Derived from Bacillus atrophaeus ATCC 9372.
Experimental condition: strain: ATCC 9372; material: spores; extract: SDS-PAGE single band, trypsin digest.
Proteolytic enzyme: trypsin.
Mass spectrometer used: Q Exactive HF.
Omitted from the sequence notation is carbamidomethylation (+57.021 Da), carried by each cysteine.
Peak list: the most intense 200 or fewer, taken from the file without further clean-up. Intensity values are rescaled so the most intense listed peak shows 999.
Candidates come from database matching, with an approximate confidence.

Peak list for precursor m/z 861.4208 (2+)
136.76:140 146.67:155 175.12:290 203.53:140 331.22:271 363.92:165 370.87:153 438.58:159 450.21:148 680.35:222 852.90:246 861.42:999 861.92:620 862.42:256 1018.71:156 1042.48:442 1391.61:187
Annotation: y1 175.12, y2 331.22, y5 680.35, p-NH3^2+ 852.90, p^2+ 861.42, p^2+ isotope 861.92, p^2+ 2nd isotope 862.42, b9 1042.48, b12 1391.61
Possible peptides:
1. DVVYIEHADHPDRR (toss-up)